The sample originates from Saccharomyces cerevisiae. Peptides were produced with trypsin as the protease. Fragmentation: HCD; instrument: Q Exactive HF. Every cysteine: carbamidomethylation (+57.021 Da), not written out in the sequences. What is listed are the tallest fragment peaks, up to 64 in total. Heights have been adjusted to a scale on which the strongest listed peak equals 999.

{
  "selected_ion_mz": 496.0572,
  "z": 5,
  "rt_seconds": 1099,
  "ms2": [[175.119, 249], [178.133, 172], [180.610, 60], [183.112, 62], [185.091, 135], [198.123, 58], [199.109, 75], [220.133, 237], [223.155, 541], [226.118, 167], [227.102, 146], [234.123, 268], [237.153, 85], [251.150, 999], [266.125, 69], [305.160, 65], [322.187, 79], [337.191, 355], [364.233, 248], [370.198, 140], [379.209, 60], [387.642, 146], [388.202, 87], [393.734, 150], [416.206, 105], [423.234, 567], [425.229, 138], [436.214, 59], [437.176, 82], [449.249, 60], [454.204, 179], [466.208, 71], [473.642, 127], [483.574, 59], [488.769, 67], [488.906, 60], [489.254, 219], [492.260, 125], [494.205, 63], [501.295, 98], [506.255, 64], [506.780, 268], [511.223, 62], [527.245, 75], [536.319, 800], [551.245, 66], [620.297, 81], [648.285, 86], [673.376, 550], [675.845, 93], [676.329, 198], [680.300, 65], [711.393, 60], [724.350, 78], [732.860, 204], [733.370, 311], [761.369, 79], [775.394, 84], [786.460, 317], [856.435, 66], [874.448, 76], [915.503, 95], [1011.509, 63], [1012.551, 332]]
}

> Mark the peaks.
y1 (175.119), internal-PQ-CO (198.123), internal-PE-CO (199.109), a2 (223.155), internal-PQ (226.118), internal-PE (227.102), b2 (251.150), internal-HQ (266.125), y2-NH3 (305.160), y2 (322.187), y5(2+) (337.191), b3 (364.233), internal-IHQ (379.209), y6(2+) (393.734), y3 (423.234), y7-H2O(2+) (449.249), internal-HQTS (454.204), b13(3+) (488.906), y12(3+) (489.254), b4 (501.295), b9(2+) (506.255), y8(2+) (506.780), y4 (536.319), y5 (673.376), internal-PQNNPE (680.300), b13-NH3(2+) (724.350), b13(2+) (732.860), y6 (786.460), b8-H2O (856.435), b8 (874.448), y7 (915.503), b9 (1011.509), y8 (1012.551)

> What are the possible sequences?
LHIHQTSGHPQNNPELHITFR
Assignment confidence: confident, 99%

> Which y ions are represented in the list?
y1, y2, y3, y4, y5, y6, y7, y8 and y12.

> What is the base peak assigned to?
The identity of the m/z 251.150 peak is b2: the first 2 residues (LH), charge 1+.